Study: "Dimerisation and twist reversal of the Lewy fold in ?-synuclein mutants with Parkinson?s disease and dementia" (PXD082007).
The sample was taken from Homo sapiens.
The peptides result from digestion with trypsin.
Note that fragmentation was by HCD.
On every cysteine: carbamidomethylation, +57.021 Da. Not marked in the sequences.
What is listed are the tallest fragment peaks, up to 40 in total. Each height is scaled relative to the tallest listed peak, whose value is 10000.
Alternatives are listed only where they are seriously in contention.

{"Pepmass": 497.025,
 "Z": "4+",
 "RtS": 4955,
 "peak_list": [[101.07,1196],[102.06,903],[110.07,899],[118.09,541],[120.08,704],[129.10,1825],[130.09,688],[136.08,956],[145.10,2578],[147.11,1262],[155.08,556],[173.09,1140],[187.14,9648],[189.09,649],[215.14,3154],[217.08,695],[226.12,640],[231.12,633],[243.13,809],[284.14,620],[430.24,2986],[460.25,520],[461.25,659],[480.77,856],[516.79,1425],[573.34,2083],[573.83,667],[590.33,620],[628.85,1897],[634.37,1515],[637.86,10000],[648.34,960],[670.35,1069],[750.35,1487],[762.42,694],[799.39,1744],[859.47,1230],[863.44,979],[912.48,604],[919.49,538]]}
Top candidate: RPVTSEELLTPGAPYARK
ID confidence: 90%
Elemental formula: C88H145N25O27 | Backbone bonds with an ion: 8 of 17 | Species: Homo sapiens
Fragment matches: [(430.24, "y8++"), (129.10, "y1-H2O"), (799.39, "b7"), (634.37, "y5"), (147.11, "y1"), (859.47, "y8"), (670.35, "b6"), (136.08, "imm(Y)"), (102.06, "imm(E)"), (480.77, "y9++"), (762.42, "y7"), (130.09, "y1-NH3"), (226.12, "PGA internal"), (912.48, "b8")]